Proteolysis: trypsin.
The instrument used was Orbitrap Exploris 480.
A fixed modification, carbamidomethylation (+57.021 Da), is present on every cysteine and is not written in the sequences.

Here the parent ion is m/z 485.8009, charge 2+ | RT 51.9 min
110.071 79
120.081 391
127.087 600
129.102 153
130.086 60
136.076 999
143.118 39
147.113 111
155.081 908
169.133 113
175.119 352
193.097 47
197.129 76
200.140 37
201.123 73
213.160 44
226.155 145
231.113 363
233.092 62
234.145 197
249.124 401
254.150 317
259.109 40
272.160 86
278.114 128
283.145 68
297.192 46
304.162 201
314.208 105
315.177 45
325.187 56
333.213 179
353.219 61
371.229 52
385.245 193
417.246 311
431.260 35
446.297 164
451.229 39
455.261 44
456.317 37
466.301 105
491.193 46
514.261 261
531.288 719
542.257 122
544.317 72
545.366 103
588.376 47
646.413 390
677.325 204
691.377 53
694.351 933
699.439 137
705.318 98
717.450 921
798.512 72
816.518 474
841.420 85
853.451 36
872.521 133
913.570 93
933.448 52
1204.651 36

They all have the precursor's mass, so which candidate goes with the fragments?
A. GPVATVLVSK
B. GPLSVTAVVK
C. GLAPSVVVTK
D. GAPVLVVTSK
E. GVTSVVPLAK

Candidate A. The number of matched b and y ions is 12 for A, 4 for B, 4 for C, 5 for D and 2 for E.

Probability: 99%
Fragment annotation:
* 717.450 = y7
* 155.081 = b2
* 127.087 = a2
* 816.518 = y8
* 646.413 = y6
* 254.150 = b3
* 234.145 = y2
* 385.245 = int(ATVL)
* 333.213 = y3
* 446.297 = y4
* 129.102 = y1-18
* 226.155 = a3
* 699.439 = y7-18
* 147.113 = y1
* 314.208 = int(TVL)
* 545.366 = y5
* 913.570 = y9
* 272.160 = int(VAT)
* 798.512 = y8-18
* 130.086 = y1-17
* 325.187 = b4
* 371.229 = int(VATV)
* 297.192 = a4